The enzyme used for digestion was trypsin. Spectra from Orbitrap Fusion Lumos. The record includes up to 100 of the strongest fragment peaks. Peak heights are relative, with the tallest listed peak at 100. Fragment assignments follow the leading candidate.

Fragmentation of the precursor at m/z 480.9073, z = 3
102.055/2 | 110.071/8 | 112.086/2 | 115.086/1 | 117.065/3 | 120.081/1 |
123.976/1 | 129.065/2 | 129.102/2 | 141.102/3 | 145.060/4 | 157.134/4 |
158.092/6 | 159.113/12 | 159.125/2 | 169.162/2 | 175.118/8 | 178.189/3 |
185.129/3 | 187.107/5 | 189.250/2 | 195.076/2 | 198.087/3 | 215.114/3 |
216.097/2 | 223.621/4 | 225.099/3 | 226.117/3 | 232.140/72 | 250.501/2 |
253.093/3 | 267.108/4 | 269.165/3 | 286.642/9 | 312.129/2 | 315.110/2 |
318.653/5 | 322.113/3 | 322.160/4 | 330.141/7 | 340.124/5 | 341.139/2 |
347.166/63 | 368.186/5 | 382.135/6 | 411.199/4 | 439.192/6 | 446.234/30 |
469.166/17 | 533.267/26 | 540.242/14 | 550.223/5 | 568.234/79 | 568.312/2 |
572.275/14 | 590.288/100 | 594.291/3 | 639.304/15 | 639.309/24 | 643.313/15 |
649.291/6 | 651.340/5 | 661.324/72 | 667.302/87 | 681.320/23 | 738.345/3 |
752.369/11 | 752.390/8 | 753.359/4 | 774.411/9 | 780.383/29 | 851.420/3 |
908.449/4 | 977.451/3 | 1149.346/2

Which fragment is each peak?
175.118,y1
232.140,y2
347.166,y3
446.234,y4
223.621,y4++
533.267,y5
590.288,y6
661.324,y7
774.411,y8
187.107,b2
439.192,b4
568.234,b5
667.302,b6
780.383,b7
851.420,b8
908.449,b9
158.092,y1-NH3
215.114,y2-NH3
330.141,y3-NH3
572.275,y6-H2O
286.642,y6-H2O++
643.313,y7-H2O
322.160,y7-H2O++
550.223,b5-H2O
649.291,b6-H2O
159.113,a2
411.199,a4
540.242,a5
639.309,a6
752.390,a7
117.065,internal GS-CO
129.065,internal AG
145.060,internal GS
157.134,internal LA-CO
185.129,internal LA
198.087,internal AGS-H2O
216.097,internal AGS
225.099,internal DH-CO
253.093,internal DH
267.108,internal HE
322.113,internal SDH-H2O
340.124,internal SDH
382.135,internal DHE
469.166,internal SDHE
102.055,imm E
110.071,imm H
112.086,imm R-NH3

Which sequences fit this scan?
VSDHEVLAGSVDGR
Certainty: confident
Could also be: none in contention